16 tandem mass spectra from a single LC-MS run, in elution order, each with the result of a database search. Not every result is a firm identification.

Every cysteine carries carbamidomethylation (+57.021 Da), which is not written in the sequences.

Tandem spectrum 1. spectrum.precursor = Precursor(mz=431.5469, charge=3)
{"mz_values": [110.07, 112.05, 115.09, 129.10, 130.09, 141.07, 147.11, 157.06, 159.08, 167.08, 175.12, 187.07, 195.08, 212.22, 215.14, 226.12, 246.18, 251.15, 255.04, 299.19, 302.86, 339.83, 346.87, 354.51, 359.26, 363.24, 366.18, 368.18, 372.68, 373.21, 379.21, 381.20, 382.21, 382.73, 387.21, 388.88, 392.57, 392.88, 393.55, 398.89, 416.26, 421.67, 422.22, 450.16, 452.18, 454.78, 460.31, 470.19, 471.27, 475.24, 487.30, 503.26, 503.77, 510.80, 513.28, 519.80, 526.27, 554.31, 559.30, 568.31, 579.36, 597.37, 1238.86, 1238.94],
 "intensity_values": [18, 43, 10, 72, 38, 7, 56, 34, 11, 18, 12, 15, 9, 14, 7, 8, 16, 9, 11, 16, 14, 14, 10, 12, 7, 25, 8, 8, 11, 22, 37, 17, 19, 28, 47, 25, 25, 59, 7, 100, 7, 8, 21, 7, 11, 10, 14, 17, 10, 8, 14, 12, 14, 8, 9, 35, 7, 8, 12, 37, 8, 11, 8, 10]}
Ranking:
  SS[Phospho]PTDKHTLVK	0.95
  S[Phospho]SPTDKHTLVK	0.05
Too few site-determining ions to place the modification firmly.
Ion assignments, taking the likeliest candidate:
mz,ion
147.11,y1
246.18,y2
359.26,y3
460.31,y4
597.37,y5
299.19,y5 2+
363.24,y6 2+
471.27,y8 2+
519.80,y9 2+
346.87,y9 3+
255.04,b2
129.10,y1-H2O
130.09,y1-NH3
579.36,y5-H2O
510.80,y9-H2O 2+
554.31,y10-H3PO4 2+
157.06,b2-H3PO4
470.19,b5-H3PO4
368.18,b7-H3PO4 2+
475.24,b9-H3PO4 2+
398.89,prec-H3PO4 3+
110.07,immonium H

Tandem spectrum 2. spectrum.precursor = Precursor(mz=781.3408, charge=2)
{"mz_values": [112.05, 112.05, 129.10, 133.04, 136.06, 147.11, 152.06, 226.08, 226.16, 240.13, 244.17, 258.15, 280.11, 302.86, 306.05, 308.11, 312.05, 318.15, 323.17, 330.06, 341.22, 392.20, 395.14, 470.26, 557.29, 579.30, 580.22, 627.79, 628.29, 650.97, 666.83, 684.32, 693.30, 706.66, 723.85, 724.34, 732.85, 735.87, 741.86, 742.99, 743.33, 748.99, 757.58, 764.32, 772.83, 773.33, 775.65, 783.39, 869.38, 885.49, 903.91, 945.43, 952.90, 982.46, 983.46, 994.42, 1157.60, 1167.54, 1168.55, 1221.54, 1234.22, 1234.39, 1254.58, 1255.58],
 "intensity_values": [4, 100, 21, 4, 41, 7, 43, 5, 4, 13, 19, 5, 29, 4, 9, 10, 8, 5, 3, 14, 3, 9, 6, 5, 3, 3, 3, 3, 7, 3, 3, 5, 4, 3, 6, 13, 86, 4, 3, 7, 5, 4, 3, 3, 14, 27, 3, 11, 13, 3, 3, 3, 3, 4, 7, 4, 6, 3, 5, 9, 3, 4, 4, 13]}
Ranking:
  CFSGQLSEKNS[Phospho]PK	0.95
Ion assignments:
mz,ion
147.11,y1
244.17,y2
869.38,y7
982.46,y8
1167.54,y10
1254.58,y11
627.79,y11 2+
308.11,b2
395.14,b3
580.22,b5
693.30,b6
129.10,y1-H2O
226.16,y2-H2O
133.04,a1
280.11,a2
772.83,prec-NH3 2+

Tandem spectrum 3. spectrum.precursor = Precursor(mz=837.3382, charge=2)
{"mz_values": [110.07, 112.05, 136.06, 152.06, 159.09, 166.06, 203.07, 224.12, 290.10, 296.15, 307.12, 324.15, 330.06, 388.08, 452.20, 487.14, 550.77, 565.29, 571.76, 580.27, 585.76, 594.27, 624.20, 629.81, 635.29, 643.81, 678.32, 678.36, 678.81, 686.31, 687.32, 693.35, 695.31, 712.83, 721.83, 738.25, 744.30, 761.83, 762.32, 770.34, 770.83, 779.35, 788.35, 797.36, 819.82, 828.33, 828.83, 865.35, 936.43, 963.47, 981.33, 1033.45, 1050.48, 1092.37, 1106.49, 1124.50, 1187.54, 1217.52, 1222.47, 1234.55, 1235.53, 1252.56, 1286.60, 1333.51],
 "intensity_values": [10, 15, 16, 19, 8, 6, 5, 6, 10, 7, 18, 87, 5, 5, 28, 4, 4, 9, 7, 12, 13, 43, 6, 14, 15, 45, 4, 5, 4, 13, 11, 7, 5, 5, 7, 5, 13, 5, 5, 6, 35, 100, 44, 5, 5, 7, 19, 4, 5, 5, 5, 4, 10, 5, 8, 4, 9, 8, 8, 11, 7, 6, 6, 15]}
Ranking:
  WHQLQNENHVSS[Phospho]D	0.65
  WHQLQNENHVS[Phospho]SD	0.30
Too few site-determining ions to place the modification firmly.
Ion assignments, taking the likeliest candidate:
mz,ion
388.08,y3
487.14,y4
624.20,y5
738.25,y6
981.33,y8
1222.47,y10
744.30,y12 2+
324.15,b2
452.20,b3
565.29,b4
693.35,b5
936.43,b7
1050.48,b8
1187.54,b9
594.27,b9 2+
1286.60,b10
643.81,b10 2+
687.32,b11 2+
203.07,y2-H3PO4
290.10,y3-H3PO4
1092.37,y9-NH3
1124.50,y10-H3PO4
1252.56,y11-H3PO4
1333.51,y11-NH3
695.31,y12-H3PO4 2+
1033.45,b8-NH3
585.76,b9-NH3 2+
635.29,b10-NH3 2+
678.32,b11-H2O 2+
678.81,b11-NH3 2+
721.83,b12-H3PO4 2+
296.15,a2
788.35,prec-H3PO4 2+
828.33,prec-H2O 2+
828.83,prec-NH3 2+
110.07,immonium H
159.09,immonium W

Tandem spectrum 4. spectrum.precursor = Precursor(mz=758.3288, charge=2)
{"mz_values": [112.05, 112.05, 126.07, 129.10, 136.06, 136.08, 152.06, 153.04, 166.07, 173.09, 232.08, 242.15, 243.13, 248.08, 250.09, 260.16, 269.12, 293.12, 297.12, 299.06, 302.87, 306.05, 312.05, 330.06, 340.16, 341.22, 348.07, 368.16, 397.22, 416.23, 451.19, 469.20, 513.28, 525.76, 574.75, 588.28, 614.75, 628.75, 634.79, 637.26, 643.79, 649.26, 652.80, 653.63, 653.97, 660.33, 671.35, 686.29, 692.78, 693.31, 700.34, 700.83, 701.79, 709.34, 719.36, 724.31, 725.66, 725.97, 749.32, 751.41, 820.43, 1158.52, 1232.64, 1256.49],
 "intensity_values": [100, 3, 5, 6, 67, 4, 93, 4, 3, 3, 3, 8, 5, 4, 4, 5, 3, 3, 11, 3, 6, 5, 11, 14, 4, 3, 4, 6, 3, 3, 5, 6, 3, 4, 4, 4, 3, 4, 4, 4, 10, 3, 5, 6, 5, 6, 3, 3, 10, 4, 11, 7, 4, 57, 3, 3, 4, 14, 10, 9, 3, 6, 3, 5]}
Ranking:
  [Gln->pyro-Glu]-QAGGATES[Phospho]PKEHQL	0.98
Ion assignments:
mz,ion
260.16,y2
397.22,y3
751.41,y6
574.75,y9 2+
297.12,b4
368.16,b5
469.20,b6
1256.49,b12
628.75,b12 2+
692.78,b13 2+
242.15,y2-H2O
243.13,y2-NH3
820.43,y7-H3PO4
525.76,y9-H3PO4 2+
451.19,b6-H2O
1158.52,b12-H3PO4
643.79,b13-H3PO4 2+
269.12,a4
340.16,a5
709.34,prec-H3PO4 2+
749.32,prec-H2O 2+

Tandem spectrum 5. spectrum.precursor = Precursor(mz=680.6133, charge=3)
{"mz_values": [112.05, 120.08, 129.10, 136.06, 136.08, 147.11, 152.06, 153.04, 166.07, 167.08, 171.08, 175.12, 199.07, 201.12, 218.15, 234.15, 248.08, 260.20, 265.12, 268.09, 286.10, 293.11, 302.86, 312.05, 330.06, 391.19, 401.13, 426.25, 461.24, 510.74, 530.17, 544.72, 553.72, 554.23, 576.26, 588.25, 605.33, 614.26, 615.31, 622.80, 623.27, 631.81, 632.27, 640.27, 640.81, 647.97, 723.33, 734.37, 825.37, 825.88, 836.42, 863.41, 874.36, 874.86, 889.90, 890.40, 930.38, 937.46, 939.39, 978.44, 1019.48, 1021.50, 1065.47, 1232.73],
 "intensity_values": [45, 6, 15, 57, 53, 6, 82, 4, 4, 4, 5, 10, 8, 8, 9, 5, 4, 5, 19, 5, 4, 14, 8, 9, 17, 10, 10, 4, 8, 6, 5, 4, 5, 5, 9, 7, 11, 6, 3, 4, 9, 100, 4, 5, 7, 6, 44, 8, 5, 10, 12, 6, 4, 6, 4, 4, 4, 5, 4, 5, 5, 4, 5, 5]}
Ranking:
  YEDNKGS[Phospho]NDTIFDNEAK	0.98
Ion assignments:
mz,ion
147.11,y1
218.15,y2
461.24,y4
576.26,y5
723.33,y6
836.42,y7
937.46,y8
874.36,y15 2+
293.11,b2
129.10,y1-H2O
201.12,y2-NH3
825.37,y15-H3PO4 2+
889.90,y16-H3PO4 2+
930.38,y16-NH3 2+
632.27,b5-H2O
553.72,b10-H3PO4 2+
265.12,a2
120.08,immonium F
136.08,immonium Y
554.23,b10-H3PO4 2+ isotope
825.88,y15-H3PO4 2+ isotope
874.86,y15 2+ isotope
890.40,y16-H3PO4 2+ isotope

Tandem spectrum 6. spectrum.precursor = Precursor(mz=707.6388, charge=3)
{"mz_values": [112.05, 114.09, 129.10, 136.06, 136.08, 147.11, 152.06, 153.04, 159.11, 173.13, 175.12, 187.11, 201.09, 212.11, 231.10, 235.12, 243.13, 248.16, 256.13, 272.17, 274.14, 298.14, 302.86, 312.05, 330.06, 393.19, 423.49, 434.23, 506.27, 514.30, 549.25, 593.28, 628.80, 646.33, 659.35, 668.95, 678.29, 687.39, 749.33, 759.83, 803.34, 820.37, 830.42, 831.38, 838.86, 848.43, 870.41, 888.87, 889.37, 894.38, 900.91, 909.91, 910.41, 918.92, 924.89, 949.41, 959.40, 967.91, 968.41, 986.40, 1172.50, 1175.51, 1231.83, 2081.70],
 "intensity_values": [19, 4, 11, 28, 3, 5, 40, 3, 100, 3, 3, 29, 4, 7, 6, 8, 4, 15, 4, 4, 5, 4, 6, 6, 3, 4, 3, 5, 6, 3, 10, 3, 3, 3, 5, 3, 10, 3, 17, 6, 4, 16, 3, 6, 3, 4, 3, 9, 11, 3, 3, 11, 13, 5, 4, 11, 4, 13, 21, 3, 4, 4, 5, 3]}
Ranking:
  SVSAPHISS[Phospho]PEEAAEDADTK	0.75
  SVSAPHIS[Phospho]SPEEAAEDADTK	0.25
Too few site-determining ions to place the modification firmly.
Ion assignments, taking the likeliest candidate:
mz,ion
147.11,y1
248.16,y2
434.23,y4
549.25,y5
678.29,y6
749.33,y7
820.37,y8
949.41,y9
1175.51,y11
888.87,y16 2+
967.91,y18 2+
187.11,b2
274.14,b3
1172.50,b11
129.10,y1-H2O
803.34,y8-NH3
918.92,y18-H3PO4 2+
959.40,y18-NH3 2+
256.13,b3-H2O
848.43,b9-H3PO4
159.11,a2
201.09,internal EA
235.12,internal PH
393.19,internal SAPH
889.37,y16 2+ isotope
968.41,y18 2+ isotope

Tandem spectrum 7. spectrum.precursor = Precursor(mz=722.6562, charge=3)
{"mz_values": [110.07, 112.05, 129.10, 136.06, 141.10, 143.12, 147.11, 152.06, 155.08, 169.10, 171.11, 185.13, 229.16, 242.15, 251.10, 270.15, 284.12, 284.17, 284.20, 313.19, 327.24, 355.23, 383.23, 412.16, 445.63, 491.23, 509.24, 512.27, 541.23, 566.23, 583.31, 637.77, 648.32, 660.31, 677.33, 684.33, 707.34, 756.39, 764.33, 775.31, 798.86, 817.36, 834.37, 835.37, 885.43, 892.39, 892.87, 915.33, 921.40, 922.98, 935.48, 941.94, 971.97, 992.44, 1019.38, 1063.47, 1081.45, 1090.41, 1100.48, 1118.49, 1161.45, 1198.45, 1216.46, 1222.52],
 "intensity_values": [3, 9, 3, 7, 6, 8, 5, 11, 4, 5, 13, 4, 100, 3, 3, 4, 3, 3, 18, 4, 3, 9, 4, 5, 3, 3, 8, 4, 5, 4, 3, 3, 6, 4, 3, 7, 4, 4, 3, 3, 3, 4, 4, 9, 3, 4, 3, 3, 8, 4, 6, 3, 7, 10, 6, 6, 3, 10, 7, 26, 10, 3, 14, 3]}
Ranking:
  APTLAELDSSES[Phospho]EEETLHK	0.30
  APTLAELDSS[Phospho]ESEEETLHK	0.30
  APTLAELDS[Phospho]SESEEETLHK	0.30
Too few site-determining ions to place the modification firmly.
Ion assignments, taking the likeliest candidate:
mz,ion
147.11,y1
284.17,y2
756.39,y6
885.43,y7
169.10,b2
270.15,b3
383.23,b4
583.31,b6
129.10,y1-H2O
141.10,a2
242.15,a3
355.23,a4
110.07,immonium H

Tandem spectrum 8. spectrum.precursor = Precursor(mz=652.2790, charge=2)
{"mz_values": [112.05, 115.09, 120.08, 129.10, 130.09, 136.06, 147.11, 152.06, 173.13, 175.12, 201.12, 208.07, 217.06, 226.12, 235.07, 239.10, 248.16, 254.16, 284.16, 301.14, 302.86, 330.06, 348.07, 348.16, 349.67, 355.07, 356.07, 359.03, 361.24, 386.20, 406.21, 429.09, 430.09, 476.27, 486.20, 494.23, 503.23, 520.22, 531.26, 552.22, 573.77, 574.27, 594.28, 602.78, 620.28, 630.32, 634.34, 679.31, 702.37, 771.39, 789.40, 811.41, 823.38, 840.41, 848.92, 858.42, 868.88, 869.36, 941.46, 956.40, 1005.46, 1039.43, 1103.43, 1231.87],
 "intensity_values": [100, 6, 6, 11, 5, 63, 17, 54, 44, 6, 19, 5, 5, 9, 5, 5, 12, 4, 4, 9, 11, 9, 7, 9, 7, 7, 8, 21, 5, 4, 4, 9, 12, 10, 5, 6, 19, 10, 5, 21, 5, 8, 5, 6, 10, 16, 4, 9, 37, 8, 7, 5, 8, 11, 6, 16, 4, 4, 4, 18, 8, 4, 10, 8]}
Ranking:
  SLM[Oxidation]SS[Phospho]PEDLTK	0.95
Ion assignments:
mz,ion
147.11,y1
248.16,y2
361.24,y3
476.27,y4
702.37,y6
869.36,y7
956.40,y8
1103.43,y9
552.22,y9 2+
201.12,b2
348.16,b3
129.10,y1-H2O
130.09,y1-NH3
771.39,y7-H3PO4
386.20,y7-H3PO4 2+
858.42,y8-H3PO4
1005.46,y9-H3PO4
1039.43,y9-CH4SO
503.23,y9-H3PO4 2+
520.22,y9-CH4SO 2+
284.16,b3-CH4SO
173.13,a2
620.28,prec-CH4SO 2+

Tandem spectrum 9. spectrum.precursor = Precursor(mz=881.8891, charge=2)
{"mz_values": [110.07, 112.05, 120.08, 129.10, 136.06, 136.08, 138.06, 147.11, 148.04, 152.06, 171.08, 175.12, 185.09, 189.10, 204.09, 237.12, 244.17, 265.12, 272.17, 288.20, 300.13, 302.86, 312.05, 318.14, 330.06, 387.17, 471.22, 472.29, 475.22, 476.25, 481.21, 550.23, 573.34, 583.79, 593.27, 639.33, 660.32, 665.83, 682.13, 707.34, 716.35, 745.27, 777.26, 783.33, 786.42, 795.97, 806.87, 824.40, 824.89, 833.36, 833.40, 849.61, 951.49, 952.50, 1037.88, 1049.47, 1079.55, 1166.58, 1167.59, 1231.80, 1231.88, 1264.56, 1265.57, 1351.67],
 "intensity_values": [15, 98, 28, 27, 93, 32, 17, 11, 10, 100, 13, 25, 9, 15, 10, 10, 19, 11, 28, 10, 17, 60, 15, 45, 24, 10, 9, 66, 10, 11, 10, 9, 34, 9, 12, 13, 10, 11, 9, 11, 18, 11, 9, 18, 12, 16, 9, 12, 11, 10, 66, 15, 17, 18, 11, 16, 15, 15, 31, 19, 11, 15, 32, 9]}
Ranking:
  FSTYSQS[Phospho]PPDTPSLR	0.99
Ion assignments:
mz,ion
175.12,y1
288.20,y2
472.29,y4
573.34,y5
1049.47,y9
1264.56,y11
951.49,y9-H3PO4
476.25,y9-H3PO4 2+
1079.55,y10-H3PO4
1166.58,y11-H3PO4
583.79,y11-H3PO4 2+
318.14,b3-H2O
481.21,b4-H2O
783.33,b7-H3PO4
120.08,immonium F
136.08,immonium Y
952.50,y9-H3PO4 isotope

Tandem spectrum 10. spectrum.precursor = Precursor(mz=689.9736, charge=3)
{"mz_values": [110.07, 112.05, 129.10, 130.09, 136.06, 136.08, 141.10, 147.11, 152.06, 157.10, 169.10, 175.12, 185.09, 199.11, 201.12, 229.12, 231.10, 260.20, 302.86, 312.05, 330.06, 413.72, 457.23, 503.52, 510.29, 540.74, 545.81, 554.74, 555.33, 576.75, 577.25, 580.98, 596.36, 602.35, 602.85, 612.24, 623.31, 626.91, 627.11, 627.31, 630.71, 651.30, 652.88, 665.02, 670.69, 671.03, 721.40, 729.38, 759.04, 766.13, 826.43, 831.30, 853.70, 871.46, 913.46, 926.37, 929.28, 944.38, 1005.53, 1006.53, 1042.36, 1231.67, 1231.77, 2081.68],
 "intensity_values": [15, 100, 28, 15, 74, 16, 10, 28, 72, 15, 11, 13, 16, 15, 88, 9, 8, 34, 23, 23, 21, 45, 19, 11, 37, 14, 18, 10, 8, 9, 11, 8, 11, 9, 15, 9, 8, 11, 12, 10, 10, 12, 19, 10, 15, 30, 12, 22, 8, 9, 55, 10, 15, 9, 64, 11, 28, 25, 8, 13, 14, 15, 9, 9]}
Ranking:
  TES[Phospho]GEETDLISPPQEEVK	0.60
  TESGEET[Phospho]DLISPPQEEVK	0.25
  T[Phospho]ESGEETDLISPPQEEVK	0.05
Too few site-determining ions to place the modification firmly.
Ion assignments, taking the likeliest candidate:
mz,ion
147.11,y1
729.38,y6
826.43,y7
413.72,y7 2+
913.46,y8
457.23,y8 2+
231.10,b2
929.28,b8
1042.36,b9
129.10,y1-H2O
130.09,y1-NH3
831.30,b8-H3PO4
944.38,b9-H3PO4

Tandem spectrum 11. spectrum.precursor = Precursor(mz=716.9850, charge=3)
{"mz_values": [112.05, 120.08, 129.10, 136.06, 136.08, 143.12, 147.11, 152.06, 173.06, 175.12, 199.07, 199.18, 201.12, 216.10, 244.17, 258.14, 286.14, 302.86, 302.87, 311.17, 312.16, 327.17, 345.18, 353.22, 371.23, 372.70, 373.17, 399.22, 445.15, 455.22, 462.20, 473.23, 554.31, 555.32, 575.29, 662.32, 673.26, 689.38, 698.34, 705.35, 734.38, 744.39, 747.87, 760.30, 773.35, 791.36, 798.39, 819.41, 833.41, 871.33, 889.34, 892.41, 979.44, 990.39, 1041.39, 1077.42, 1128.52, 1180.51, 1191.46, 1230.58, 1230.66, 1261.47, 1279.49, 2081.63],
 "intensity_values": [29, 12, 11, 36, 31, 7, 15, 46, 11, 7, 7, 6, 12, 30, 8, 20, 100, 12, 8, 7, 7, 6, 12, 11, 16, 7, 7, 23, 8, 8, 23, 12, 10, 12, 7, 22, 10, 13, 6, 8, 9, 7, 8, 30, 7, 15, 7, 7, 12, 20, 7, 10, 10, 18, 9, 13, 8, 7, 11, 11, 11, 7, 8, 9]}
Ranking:
  GDIISQSGLSNSTESLDS[Phospho]MK	0.99
Ion assignments:
mz,ion
147.11,y1
445.15,y3
673.26,y5
760.30,y6
889.34,y7
990.39,y8
1077.42,y9
1191.46,y10
173.06,b2
286.14,b3
399.22,b4
129.10,y1-H2O
462.20,y4-H3PO4
575.29,y5-H3PO4
662.32,y6-H3PO4
791.36,y7-H3PO4
871.33,y7-H2O
892.41,y8-H3PO4
979.44,y9-H3PO4
1180.51,y11-H3PO4
1261.47,y11-NH3
258.14,a3
371.23,a4
201.12,internal IS
216.10,internal SQ
345.18,internal SGLS

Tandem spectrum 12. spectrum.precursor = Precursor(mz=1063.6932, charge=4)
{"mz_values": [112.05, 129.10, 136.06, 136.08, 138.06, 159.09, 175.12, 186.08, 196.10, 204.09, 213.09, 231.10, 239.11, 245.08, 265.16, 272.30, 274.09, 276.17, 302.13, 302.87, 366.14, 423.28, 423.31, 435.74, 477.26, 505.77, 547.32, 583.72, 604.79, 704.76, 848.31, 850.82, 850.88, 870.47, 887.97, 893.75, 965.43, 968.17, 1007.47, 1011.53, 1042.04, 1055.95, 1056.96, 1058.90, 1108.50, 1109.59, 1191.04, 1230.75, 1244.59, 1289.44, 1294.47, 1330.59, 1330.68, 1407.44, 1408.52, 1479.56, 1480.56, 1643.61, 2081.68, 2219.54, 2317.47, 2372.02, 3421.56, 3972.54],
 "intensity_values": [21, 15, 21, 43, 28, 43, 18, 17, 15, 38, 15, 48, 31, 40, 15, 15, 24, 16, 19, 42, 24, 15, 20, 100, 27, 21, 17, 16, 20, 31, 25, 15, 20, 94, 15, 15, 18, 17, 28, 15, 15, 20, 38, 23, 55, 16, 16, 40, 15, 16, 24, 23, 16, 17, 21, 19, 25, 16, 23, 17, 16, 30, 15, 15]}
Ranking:
  HTSDYEDTDTEGGAYTDQELDETLNDEVGT[Phospho]PPESAITR	0.90
Ion assignments:
mz,ion
175.12,y1
276.17,y2
547.32,y5
870.47,y8
435.74,y8 2+
1108.50,y10
239.11,b2
848.31,b7
1294.47,b11
1408.52,b13
704.76,b13 2+
1479.56,b14
265.16,y5-H2O 2+
477.26,y9-H3PO4 2+
505.77,y10-H3PO4 2+
1109.59,y11-H3PO4
136.08,immonium Y
1480.56,b14 isotope

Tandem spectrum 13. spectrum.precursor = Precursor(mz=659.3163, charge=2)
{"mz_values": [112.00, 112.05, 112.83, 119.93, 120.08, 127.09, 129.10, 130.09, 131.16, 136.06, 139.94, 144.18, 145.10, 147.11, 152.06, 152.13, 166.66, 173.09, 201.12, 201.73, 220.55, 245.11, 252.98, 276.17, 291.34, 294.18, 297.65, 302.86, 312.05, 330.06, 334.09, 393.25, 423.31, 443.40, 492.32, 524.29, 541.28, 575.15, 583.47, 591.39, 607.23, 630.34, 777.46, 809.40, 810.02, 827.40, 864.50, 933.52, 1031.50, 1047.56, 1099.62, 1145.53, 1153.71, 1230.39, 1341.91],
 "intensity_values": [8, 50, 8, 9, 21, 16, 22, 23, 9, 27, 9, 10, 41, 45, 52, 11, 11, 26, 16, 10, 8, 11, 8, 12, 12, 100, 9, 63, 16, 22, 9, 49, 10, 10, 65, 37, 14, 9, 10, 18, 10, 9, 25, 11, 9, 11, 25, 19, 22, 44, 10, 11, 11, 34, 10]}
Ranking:
  ATNS[Phospho]SWVVVFK	0.98
Ion assignments:
mz,ion
147.11,y1
294.18,y2
393.25,y3
492.32,y4
591.39,y5
777.46,y6
864.50,y7
1031.50,y8
1145.53,y9
173.09,b2
129.10,y1-H2O
130.09,y1-NH3
276.17,y2-H2O
933.52,y8-H3PO4
1047.56,y9-H3PO4
524.29,y9-H3PO4 2+
827.40,b8-H3PO4
145.10,a2
120.08,immonium F

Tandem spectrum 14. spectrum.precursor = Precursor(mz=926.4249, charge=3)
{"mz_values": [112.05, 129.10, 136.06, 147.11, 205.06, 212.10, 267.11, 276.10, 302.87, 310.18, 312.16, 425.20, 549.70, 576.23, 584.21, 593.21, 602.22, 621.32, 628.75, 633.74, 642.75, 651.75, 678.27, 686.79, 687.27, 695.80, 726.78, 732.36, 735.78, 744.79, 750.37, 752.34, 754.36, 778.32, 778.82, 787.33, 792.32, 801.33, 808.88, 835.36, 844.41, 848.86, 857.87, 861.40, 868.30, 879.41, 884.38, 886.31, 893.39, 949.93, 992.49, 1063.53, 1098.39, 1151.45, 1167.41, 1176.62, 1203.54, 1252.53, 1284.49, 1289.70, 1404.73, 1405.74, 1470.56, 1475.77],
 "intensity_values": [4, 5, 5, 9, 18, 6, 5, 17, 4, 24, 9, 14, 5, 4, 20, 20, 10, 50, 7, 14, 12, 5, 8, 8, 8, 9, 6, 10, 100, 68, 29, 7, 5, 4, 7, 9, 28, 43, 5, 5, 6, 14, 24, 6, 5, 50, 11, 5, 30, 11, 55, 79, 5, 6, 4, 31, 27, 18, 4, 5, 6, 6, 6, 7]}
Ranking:
  EHS[Phospho]SEHVTESVADLLALEEPVDYK	0.55
  EHSS[Phospho]EHVTESVADLLALEEPVDYK	0.45
Too few site-determining ions to place the modification firmly.
Ion assignments, taking the likeliest candidate:
mz,ion
147.11,y1
310.18,y2
425.20,y3
621.32,y5
750.37,y6
879.41,y7
992.49,y8
1063.53,y9
1176.62,y10
1289.70,y11
1404.73,y12
1475.77,y13
267.11,b2
886.31,b7
602.22,b10 2+
651.75,b11 2+
687.27,b12 2+
744.79,b13 2+
801.33,b14 2+
857.87,b15 2+
893.39,b16 2+
949.93,b17 2+
129.10,y1-H2O
732.36,y6-H2O
861.40,y7-H2O
868.30,b7-H2O
1098.39,b9-H2O
549.70,b9-H2O 2+
593.21,b10-H2O 2+
1284.49,b11-H2O
642.75,b11-H2O 2+
678.27,b12-H2O 2+
1470.56,b13-H2O
695.80,b13-H3PO4 2+
735.78,b13-H2O 2+
752.34,b14-H3PO4 2+
792.32,b14-H2O 2+
808.88,b15-H3PO4 2+
848.86,b15-H2O 2+
844.41,b16-H3PO4 2+
884.38,b16-H2O 2+
312.16,internal PVD
1405.74,y12 isotope

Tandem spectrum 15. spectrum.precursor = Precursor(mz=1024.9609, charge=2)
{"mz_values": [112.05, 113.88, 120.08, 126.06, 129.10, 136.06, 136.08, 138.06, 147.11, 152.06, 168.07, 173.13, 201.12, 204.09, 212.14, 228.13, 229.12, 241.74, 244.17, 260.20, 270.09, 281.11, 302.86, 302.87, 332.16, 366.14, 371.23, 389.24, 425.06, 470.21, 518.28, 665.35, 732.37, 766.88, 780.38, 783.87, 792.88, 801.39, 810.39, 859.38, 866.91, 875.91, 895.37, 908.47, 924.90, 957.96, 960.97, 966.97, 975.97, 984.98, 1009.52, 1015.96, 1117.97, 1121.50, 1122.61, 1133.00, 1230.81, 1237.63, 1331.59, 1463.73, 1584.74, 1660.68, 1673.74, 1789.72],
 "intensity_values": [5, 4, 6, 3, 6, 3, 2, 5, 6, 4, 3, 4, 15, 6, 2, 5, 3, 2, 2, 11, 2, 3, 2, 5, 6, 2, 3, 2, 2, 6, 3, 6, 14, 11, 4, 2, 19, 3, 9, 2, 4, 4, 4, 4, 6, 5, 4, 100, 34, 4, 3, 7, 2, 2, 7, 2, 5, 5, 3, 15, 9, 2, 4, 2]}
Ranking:
  SLMSS[Phospho]PEDLTKDFEELK	0.98
Ion assignments:
mz,ion
147.11,y1
260.20,y2
389.24,y3
518.28,y4
665.35,y5
780.38,y6
908.47,y7
1009.52,y8
1122.61,y9
1237.63,y10
1463.73,y12
732.37,y12 2+
859.38,y14 2+
924.90,y15 2+
201.12,b2
332.16,b3
1660.68,b14
1789.72,b15
895.37,b15 2+
129.10,y1-H2O
371.23,y3-H2O
766.88,y13-H3PO4 2+
810.39,y14-H3PO4 2+
875.91,y15-H3PO4 2+
173.13,a2
975.97,prec-H3PO4 2+
1015.96,prec-H2O 2+
229.12,internal DL
120.08,immonium F

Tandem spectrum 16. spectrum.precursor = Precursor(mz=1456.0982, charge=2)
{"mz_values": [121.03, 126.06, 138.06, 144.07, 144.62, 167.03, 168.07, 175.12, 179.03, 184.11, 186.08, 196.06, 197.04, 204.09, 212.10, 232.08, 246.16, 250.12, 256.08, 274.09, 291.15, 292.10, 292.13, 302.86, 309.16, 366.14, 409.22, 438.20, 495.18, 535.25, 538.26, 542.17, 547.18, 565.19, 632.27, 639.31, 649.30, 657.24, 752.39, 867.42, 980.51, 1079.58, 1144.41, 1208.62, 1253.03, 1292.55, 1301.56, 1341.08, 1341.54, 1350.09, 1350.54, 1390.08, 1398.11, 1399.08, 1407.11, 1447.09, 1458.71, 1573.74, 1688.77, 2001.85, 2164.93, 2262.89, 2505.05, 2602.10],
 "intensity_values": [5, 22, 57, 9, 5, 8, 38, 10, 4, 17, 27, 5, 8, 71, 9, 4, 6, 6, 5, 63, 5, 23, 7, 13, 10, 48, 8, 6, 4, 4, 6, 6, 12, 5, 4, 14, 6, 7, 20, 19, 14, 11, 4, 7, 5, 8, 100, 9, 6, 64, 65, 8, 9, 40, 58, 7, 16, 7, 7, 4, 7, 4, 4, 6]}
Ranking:
  NPPPQDYES[Phospho]DDDSYEVLDLTEYAR	0.99
Ion assignments:
mz,ion
175.12,y1
246.16,y2
409.22,y3
538.26,y4
639.31,y5
752.39,y6
867.42,y7
980.51,y8
1079.58,y9
1208.62,y10
1458.71,y12
1573.74,y13
1688.77,y14
2262.89,y18
1350.54,y22 2+
1399.08,y23 2+
212.10,b2
309.16,b3
649.30,b6
2001.85,y17-H3PO4
2164.93,y18-H3PO4
2505.05,y21-H3PO4
1253.03,y21-H3PO4 2+
2602.10,y22-H3PO4
1301.56,y22-H3PO4 2+
1341.54,y22-H2O 2+
1350.09,y23-H3PO4 2+
1390.08,y23-H2O 2+
291.15,b3-H2O
292.13,b3-NH3
632.27,b6-NH3
184.11,a2
1407.11,prec-H3PO4 2+
1447.09,prec-H2O 2+
438.20,internal PPQD
535.25,internal PPPQD

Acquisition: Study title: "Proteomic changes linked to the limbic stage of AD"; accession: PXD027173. The sample was sourced from Homo sapiens. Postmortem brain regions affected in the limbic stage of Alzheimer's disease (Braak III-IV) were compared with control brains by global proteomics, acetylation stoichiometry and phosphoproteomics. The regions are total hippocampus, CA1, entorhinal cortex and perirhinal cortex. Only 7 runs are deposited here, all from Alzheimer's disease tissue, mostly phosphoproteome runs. Recorded for this sample: material: brain tissue, entorhinal cortex; clinical group: Alzheimer's disease (Braak stage III-IV); extract: Fe(III)-IMAC phosphopeptide enrichment. Digestion: trypsin. MS2 spectra: HCD, acquired on Q Exactive HF.